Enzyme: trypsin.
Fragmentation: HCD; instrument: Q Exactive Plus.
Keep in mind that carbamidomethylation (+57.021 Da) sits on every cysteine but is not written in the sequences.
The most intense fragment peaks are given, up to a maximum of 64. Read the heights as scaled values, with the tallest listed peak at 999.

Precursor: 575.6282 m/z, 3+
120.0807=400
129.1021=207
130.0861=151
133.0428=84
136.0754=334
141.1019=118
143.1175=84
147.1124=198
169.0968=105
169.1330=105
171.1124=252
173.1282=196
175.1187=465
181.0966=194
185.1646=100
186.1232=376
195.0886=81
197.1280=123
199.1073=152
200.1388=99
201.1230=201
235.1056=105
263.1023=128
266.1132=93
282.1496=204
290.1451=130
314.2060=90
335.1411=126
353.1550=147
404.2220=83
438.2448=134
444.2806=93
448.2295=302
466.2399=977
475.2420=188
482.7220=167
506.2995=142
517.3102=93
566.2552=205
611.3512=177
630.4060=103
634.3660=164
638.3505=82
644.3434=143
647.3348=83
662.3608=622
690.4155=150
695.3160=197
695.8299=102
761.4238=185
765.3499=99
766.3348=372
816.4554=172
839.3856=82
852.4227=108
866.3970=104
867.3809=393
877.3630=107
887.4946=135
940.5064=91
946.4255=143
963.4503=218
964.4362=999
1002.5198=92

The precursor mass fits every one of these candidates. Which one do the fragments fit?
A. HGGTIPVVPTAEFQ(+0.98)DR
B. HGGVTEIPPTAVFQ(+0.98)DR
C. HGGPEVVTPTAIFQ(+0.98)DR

Candidate A, HGGTIPVVPTAEFQ(+0.98)DR.

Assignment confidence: very high
Fragment ions:
120.0807  imm(F)
169.1330  int(PV-CO)
171.1124  int(PT-CO)
175.1187  y1
181.0966  int(PT-H2O)
195.0886  b2
197.1280  int(PV)
199.1073  int(PT)
282.1496  b6++
290.1451  y2
353.1550  b4
438.2448  a5
448.2295  b5-H2O
466.2399  b5
482.7220  y8++
566.2552  y4
634.3660  a7
644.3434  b7-H2O
662.3608  b7
761.4238  b8
766.3348  y6
867.3809  y7
946.4255  y8-H2O
964.4362  y8